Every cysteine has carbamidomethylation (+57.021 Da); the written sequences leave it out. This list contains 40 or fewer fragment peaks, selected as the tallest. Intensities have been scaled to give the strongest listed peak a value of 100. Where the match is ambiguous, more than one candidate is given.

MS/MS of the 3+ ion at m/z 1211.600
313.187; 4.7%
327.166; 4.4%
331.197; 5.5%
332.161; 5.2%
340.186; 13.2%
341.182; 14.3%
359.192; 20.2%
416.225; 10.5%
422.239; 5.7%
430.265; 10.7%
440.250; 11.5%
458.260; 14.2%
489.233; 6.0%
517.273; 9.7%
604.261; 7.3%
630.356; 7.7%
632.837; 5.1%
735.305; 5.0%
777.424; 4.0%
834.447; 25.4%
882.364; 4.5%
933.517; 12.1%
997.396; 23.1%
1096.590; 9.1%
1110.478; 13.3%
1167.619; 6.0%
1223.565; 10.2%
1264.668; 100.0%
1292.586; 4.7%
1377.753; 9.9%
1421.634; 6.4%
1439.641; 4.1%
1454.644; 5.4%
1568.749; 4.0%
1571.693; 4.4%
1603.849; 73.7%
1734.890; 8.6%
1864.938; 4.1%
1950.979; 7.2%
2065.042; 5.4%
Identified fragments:
331.20 a4
332.16 internal PAY
340.19 internal PEL
341.18 b4-H2O
359.19 b4
416.23 y4
430.27 a5
440.25 b5-H2O
458.26 b5
489.23 internal PLYD
517.27 y5
604.26 internal PLYDD
630.36 y6
632.84 y12(2+)
735.31 internal PLYDDM
777.42 y7
834.45 y8
933.52 y9
1167.62 y11
1264.67 y12
1377.75 y13
1454.64 b13
1603.85 y15
1734.89 y16
1950.98 y18
Match: GSTIVPLYDDMFDILSEMPELPAYVGFITGPSR with an M+2 precursor
Probability: 0.99
Molecular formula: C166H252N36O51S2
Explained intensity: 79%
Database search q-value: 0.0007
From protein: LUD domain-containing protein (HMP0721_2472, E6MKD6)
Order taken from the database: G1-I4, P6-D13, S16-E17, P19-E20, A23-Y24, G30-R33

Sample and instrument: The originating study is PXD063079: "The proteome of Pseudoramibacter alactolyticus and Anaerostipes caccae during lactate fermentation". Organisms in this study: Anaerostipes caccae and Pseudoramibacter alactolyticus. Recorded for this sample: material: cells; time: mid-exponential phase. Digestion of the proteins employed trypsin. MS/MS on Q Exactive, fragmentation by HCD.